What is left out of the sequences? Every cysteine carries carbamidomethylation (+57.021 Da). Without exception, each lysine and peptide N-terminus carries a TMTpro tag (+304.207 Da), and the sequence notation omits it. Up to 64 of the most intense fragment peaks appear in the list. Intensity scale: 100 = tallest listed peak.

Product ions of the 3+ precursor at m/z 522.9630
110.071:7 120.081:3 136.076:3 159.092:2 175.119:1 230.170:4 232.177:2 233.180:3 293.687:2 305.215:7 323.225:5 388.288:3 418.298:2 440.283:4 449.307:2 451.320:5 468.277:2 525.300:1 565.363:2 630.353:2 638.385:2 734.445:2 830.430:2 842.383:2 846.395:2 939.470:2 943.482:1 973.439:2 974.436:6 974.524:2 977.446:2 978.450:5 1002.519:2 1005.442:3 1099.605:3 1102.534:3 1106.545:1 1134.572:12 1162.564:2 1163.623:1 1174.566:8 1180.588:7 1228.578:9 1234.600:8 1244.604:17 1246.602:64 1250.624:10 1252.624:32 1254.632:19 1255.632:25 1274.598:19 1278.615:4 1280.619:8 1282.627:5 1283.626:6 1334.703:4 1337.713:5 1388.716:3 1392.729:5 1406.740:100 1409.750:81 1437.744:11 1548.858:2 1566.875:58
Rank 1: YGLVGGEGGK with a sodium ion in place of a proton (+21.982 Da) (unlocalised) (possible)
Marked peaks: {"451.320": "y1", "565.363": "y3", "830.430": "y6", "1099.605": "y9", "468.277": "b1", "525.300": "b2", "638.385": "b3", "1002.519": "b7", "440.283": "a1", "974.524": "a7", "1566.875": "p", "136.076": "Imm-Y", "305.215": "tag ion"}

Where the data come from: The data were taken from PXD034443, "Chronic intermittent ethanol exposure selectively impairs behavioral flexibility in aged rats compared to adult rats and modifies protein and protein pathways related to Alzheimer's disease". Sample from Rattus norvegicus. Experimental condition: material: hippocampus; time: aged (70 weeks old at start); tmt mix: ethanol gavage and water gavage rats; fraction: 7. Protease used: trypsin. Analysis was carried out on Q Exactive HF.